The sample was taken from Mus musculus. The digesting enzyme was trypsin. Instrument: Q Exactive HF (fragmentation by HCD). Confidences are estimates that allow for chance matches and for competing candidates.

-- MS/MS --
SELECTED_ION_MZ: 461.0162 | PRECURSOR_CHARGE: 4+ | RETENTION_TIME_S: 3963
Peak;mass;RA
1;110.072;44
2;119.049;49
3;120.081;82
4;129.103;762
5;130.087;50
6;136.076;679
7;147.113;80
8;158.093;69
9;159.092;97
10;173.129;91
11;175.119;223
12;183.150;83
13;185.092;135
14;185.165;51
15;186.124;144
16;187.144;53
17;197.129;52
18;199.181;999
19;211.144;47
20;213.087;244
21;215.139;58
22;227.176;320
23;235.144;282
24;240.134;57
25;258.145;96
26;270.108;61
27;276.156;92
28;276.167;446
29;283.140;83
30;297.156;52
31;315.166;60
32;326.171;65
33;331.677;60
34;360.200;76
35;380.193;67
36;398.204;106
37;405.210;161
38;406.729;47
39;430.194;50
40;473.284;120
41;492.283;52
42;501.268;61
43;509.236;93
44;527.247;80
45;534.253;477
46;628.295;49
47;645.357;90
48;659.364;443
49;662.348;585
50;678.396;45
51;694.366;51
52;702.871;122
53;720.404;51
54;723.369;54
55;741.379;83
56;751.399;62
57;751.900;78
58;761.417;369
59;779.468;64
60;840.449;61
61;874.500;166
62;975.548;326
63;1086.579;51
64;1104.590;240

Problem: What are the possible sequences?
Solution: LLIPDGKETLVKEETR
Conf.: 99%

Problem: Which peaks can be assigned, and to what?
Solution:
158.093 → y1-NH3
175.119 → y1
183.150 → int IP-CO
185.092 → int PD-CO
186.124 → int GK
187.144 → int TL-CO
197.129 → int TL-H2O
199.181 → a2
211.144 → int IP
213.087 → int PD
215.139 → int TL
227.176 → b2
240.134 → int KE-H2O
258.145 → int KE
270.108 → int PDG
276.167 → y2
297.156 → int GKE-H2O
315.166 → int GKE
326.171 → int IPD
331.677 → y5^2+
398.204 → int PDGK
405.210 → y3
430.194 → int DGKE
501.268 → y13^3+
527.247 → int PDGKE
534.253 → y4
628.295 → int PDGKET
645.357 → y11^2+
662.348 → y5
702.871 → y12^2+
751.399 → y13^2+
751.900 → y13^2+ M+1
761.417 → y6
874.500 → y7
975.548 → y8
1086.579 → y9-H2O
1104.590 → y9

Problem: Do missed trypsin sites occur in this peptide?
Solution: Missed cleavages: 2; C-terminal to K7 and K12.

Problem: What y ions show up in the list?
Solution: y1, y2, y3, y4, y5, y6, y7, y8, y9, y11, y12 and y13.

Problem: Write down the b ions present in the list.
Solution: b2.

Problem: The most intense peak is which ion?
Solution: The peak at m/z 199.181 comes from a2, that is, the first 2 residues (LL), charge 1+, minus CO.